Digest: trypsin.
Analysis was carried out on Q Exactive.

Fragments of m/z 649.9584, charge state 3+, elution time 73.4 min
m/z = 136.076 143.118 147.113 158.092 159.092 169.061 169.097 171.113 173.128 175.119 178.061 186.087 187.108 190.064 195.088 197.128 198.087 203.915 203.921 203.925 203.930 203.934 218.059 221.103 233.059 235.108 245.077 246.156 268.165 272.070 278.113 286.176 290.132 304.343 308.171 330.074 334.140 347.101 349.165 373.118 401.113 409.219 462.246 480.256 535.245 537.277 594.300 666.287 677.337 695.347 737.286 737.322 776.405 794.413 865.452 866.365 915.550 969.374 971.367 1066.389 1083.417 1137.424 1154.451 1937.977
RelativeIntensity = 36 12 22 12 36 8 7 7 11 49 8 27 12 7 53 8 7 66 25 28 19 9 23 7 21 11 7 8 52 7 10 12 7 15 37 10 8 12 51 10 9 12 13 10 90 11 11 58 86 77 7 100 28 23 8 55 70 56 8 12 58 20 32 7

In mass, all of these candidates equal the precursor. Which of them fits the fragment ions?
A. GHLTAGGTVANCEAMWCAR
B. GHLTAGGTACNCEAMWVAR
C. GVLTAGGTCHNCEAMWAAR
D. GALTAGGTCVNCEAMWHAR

Answer: A
b and y ions with a match: 19 for A, 9 for B, 2 for C and 2 for D.

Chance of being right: 0.99
Fragment assignments:
ion	m/z
y1	175.119
y2	246.156
y3	349.165
y4	535.245
y5	666.287
y6	737.322
y7	866.365
y8	969.374
y9	1083.417
y10	1154.451
b2	195.088
b3	308.171
b4	409.219
b5	480.256
b6	537.277
b7	594.300
b8	695.347
b9	794.413
b10	865.452
y1-NH3	158.092
y9-NH3	1066.389
y10-NH3	1137.424
b5-H2O	462.246
b8-H2O	677.337
b9-H2O	776.405
int. VA-CO	143.118
int. VA	171.113
int. AN	186.087
int. NC-CO	190.064
int. NC	218.059
int. CE	233.059
int. LTA-H2O	268.165
int. LTA	286.176
int. NCE	347.101
W immonium	159.092